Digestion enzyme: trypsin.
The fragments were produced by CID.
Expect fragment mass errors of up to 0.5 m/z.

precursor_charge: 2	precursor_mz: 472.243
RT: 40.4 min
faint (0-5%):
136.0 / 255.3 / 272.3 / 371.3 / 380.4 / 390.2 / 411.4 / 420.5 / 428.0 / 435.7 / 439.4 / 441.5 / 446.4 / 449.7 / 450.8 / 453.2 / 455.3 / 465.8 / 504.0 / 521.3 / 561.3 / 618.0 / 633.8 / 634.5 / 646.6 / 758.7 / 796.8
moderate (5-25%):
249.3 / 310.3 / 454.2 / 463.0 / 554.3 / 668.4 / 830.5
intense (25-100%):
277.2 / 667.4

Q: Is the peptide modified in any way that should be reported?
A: None to report.

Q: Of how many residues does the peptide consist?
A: Peptide length = 7 residues.

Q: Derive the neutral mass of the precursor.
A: With 1.00728 as the proton mass, (m/z − 1.00728) × 2 = 942.471 Da.

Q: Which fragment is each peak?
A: {"136.0": "immonium Y", "249.3": "a2", "277.2": "b2", "310.3": "y2", "554.3": "y4", "634.5": "b5", "667.4": "y5", "668.4": "y5 13C", "830.5": "y6"}

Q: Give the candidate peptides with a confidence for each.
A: IYIDEYK, 99%

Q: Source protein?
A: Alanine--tRNA ligase (alaS, A0A1M5ZIY5, Butyrivibrio fibrisolvens), residues 333 to 339 (shared; other genes: 1).

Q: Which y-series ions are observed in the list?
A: y2, y4, y5 and y6.